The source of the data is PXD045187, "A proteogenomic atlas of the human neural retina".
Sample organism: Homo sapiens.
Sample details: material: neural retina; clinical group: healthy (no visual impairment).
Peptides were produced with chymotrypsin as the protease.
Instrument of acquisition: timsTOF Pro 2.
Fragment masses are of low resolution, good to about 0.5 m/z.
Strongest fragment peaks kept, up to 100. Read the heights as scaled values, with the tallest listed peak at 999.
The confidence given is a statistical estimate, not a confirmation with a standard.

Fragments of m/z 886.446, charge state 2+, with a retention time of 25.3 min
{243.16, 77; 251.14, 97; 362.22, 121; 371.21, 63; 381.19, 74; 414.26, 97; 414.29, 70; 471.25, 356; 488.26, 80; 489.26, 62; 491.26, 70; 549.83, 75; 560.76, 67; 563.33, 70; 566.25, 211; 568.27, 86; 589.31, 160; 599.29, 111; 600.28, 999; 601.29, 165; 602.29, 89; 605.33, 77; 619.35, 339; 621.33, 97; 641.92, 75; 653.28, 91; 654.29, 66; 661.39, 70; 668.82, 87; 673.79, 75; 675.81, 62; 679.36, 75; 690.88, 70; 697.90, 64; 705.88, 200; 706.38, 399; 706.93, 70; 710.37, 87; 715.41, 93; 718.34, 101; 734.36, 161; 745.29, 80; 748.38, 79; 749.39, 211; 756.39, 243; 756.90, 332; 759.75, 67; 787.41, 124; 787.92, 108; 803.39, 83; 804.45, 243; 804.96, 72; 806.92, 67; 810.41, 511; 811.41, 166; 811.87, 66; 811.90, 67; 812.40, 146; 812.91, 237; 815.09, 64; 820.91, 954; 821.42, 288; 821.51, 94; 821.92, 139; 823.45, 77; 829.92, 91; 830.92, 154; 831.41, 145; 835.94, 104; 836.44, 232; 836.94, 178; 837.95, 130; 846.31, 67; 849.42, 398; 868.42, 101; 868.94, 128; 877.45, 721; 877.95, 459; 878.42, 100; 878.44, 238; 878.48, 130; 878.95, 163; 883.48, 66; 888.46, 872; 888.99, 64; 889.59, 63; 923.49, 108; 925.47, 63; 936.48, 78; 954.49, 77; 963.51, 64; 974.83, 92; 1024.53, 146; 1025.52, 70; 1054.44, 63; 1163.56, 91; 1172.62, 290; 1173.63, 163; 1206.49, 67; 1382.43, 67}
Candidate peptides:
1. TPSGQEPILTEKETEL [secure, 99%]
PTMs: none | Elemental formula: C76H126N18O30 | Theoretical neutral mass: 1770.8887 Da | Share of listed intensity explained: 41% | Bond coverage: 13 of 15 | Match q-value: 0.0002 | Protein: Microtubule-associated protein 2 (MAP2, P11137) | Location: 427-442
Peak assignments:
y2-H2O: 243.16
y3: 362.22
b5: 471.25
y4: 491.26
b6: 600.28
y5: 619.35
b7-H2O: 679.36
b13++: 705.88
y12++: 715.41
y6: 748.38
b14++: 756.39
y14++: 787.41
b8: 810.41
b8 isotope: 811.41
b15++: 820.91
y7-H2O: 831.41
y15++: 835.94
y7: 849.42
p-H2O++: 877.45
b9: 923.49
b10: 1024.53
b10 isotope: 1025.52
y10: 1172.62
y10 isotope: 1173.63